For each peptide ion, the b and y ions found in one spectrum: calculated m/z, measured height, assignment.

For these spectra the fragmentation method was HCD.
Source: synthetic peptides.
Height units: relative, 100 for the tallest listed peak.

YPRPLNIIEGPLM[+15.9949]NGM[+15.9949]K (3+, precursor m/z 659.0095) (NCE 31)
147.11|42 y1,
371.21|9 b6++,
411.70|11 y7++,
427.75|13 b7++,
440.21|34 y8++,
741.40|96 b6,
822.38|9 y7,
854.49|100 b7,
879.41|50 y8,
967.57|25 b8,
1008.45|50 y9,
1121.53|11 y10,
1153.64|11 b10

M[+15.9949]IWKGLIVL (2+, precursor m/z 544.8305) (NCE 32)
132.10|47 y1,
231.17|49 y2,
261.13|20 b2,
373.21|9 b6++,
447.21|23 b3,
632.32|16 b5,
745.41|100 b6,
828.53|12 y7,
858.49|88 b7,
957.56|9 b8

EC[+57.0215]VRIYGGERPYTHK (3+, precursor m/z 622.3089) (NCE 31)
147.11|31 y1,
284.17|7 y2,
290.08|4 b2,
401.22|2 y6++,
545.25|3 b4,
604.30|8 y10++,
610.80|13 b10++,
645.34|5 y5,
660.84|4 y11++,
740.85|8 b12++,
791.38|56 b13++,
859.91|100 b14++,
935.44|2 b8,
1064.48|3 b9

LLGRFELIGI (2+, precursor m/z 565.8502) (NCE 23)
132.10|13 y1,
189.12|79 y2,
227.18|11 b2,
284.20|1 b3,
302.21|17 y3,
358.71|2 b6++,
415.25|21 b7++,
440.30|2 b4,
471.79|19 b8++,
500.30|13 b9++,
509.31|2 y9++,
587.37|1 b5,
716.41|15 b6,
829.49|73 b7,
904.53|22 y8,
942.58|100 b8,
999.60|25 b9,
1017.61|4 y9

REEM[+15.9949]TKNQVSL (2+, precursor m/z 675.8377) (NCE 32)
132.10|5 y1,
219.13|32 y2,
286.15|11 b2,
415.19|21 b3,
453.21|26 b7++,
517.24|79 b8++,
562.23|34 b4,
566.77|100 b9++,
610.29|31 b10++,
663.28|48 b5,
791.37|53 b6,
905.41|28 b7,
1033.47|20 b8

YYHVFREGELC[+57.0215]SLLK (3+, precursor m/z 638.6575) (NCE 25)
147.11|33 y1,
260.20|9 y2,
327.13|9 b2,
464.19|30 b3,
563.26|8 b4,
591.27|7 b9++,
602.82|5 y10++,
647.81|4 b10++,
676.36|39 y11++,
710.33|3 b5,
725.89|64 y12++,
727.83|5 b11++,
733.43|3 y6,
771.35|11 b12++,
794.42|100 y13++,
827.89|9 b13++,
862.47|3 y7,
875.95|12 y14++,
884.43|7 b14++,
1048.53|3 y9

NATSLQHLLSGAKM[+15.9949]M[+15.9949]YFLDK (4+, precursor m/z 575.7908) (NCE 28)
147.11|28 y1,
186.09|34 b2,
262.14|18 y2,
287.14|4 b3,
375.22|6 y3,
522.29|4 y4,
562.62|4 y14+++,
618.29|13 y10++,
643.00|19 y16+++,
661.81|48 y11++,
672.01|65 y17+++,
685.36|31 y5,
705.69|100 y18+++,
718.35|46 y12++,
729.37|25 y19+++,
774.89|19 y13++,
843.42|31 y14++,
865.45|6 b8,
963.99|6 y16++

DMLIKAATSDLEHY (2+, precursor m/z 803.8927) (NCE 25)
182.08|11 y1,
247.07|28 b2,
319.14|50 y2,
360.16|100 b3,
448.18|8 y3,
473.24|37 b4,
561.27|19 y4,
567.77|23 y10++,
601.34|3 b5,
624.32|25 y11++,
644.83|9 b12++,
672.37|25 b6,
676.29|8 y5,
680.86|24 y12++,
713.36|83 b13++,
743.41|15 b7,
746.38|28 y13++,
763.33|11 y6,
844.46|6 b8,
864.37|21 y7,
935.41|35 y8,
1006.45|59 y9,
1046.52|13 b10,
1134.54|46 y10,
1159.60|4 b11,
1247.63|9 y11,
1288.65|20 b12

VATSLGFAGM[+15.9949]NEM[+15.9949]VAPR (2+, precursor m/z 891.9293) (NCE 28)
171.11|12 b2,
175.12|8 y1,
272.17|77 y2,
343.21|56 y3,
359.19|12 b4,
442.28|10 y4,
472.28|15 b5,
529.30|6 b6,
554.25|5 y10++,
589.31|13 y5,
627.78|7 y11++,
656.29|15 y12++,
676.37|8 b7,
712.84|19 y13++,
718.36|9 y6,
747.40|9 b8,
756.35|9 y14++,
804.43|2 b9,
806.88|12 y15++,
832.40|21 y7,
842.40|3 y16++,
951.46|5 b10,
979.43|16 y8,
1036.46|100 y9,
1107.49|82 y10,
1194.55|2 b12,
1254.56|32 y11,
1311.58|91 y12,
1341.58|2 b13,
1424.67|10 y13,
1440.65|3 b14,
1511.69|8 b15,
1511.70|8 y14

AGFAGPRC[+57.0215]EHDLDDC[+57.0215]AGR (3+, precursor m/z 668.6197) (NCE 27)
129.07|5 b2,
175.12|18 y1,
232.14|5 y2,
276.13|32 b3,
303.18|5 y3,
347.17|8 b4,
463.21|36 y4,
529.72|22 y9++,
542.24|44 b10++,
578.24|38 y5,
599.76|100 b11++,
656.30|38 b12++,
693.26|61 y6,
713.81|32 b13++,
771.33|35 b14++,
800.83|30 y13++,
806.35|65 y7,
829.34|86 y14++,
851.34|7 b15++,
864.86|58 y15++,
915.37|7 b17++,
921.37|65 y8,
938.40|16 y16++,
946.42|31 b9,
966.91|15 y17++,
1058.43|9 y9